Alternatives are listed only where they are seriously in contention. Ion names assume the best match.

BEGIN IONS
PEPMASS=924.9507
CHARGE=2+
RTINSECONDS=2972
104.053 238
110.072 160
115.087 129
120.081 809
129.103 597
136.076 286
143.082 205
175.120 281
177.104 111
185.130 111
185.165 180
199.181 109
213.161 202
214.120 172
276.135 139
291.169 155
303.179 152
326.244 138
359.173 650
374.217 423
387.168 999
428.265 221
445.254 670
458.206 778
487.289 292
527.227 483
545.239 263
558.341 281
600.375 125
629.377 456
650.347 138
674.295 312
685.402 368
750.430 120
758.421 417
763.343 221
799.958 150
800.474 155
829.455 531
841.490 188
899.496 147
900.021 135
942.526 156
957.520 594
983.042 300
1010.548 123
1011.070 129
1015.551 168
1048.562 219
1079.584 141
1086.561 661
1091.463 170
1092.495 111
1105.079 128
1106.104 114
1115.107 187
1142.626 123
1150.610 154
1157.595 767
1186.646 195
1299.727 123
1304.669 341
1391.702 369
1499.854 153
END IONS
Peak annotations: 175.120 y1, 303.179 y2, 374.217 y3, 445.254 y4, 558.341 y5, 629.377 y6, 758.421 y7, 829.455 y8, 957.520 y9, 1086.561 y10, 1157.595 y11, 1304.669 y12, 1391.702 y13, 387.168 b4, 458.206 b5, 545.239 b6, 763.343 b8, 527.227 b6-18, 674.295 b7-18, 359.173 a4, 115.087 int AA-28, 143.082 int AA, 185.130 int AL, 276.135 int AGF, 120.081 Imm-F
Ranking: {"(-17.03)-QAGFASFAEQAEALAAQR": "confident"}
PTMs: cyclisation to pyroglutamate on the N-terminus
Calculated monoisotopic mass: 1847.8802 Da
Precursor mass error: +3.6 ppm
Share of listed intensity explained: 61%
Backbone bonds with an ion: 14 of 17
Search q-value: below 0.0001

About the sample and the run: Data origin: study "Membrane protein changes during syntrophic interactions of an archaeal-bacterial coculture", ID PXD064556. Species in the dataset: Nitratidesulfovibrio vulgaris str. Hildenborough and Methanococcus maripaludis S2. Conditions of this sample: material: whole cells; medium: CCMA medium, anaerobic, 37 °C; time: stationary phase. Protein cleavage by trypsin. Setup: Orbitrap Exploris 480, HCD.